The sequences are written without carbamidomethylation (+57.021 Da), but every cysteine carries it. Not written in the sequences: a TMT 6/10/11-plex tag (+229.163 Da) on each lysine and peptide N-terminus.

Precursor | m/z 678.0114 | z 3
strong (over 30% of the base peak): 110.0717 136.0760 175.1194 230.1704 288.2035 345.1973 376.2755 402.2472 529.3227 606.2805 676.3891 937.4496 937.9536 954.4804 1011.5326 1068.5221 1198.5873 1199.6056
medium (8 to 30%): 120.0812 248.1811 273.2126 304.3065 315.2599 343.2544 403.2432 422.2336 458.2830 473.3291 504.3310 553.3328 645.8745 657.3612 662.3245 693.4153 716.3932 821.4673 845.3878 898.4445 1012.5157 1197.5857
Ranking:
1) LWCTFHDQSMVK with a sodium ion in place of a proton (+21.982 Da) (unlocalised), uncertain, 40%
2) LDNPESHEGVHRQER, outside chance, 5%
Peak identities, assuming the first: immonium H at 110.0717, immonium F at 120.0812, cleaved tag at 230.1704, a1+ at 315.2599, b1+ at 343.2544, y1+ at 376.2755, b7++ at 606.2805, y4-NH3+ at 676.3891, y4+ at 693.4153, y5+ at 821.4673, y11++ at 845.3878

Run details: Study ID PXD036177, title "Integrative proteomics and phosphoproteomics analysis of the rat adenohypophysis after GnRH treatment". organism=Rattus norvegicus. Experimental condition: material: adenohypophysis; multiplexed conditions: negative control and GnRH (gonadorelin) treated. Cleavage enzyme: trypsin. The spectra come from Q Exactive HF, and fragmentation was by HCD.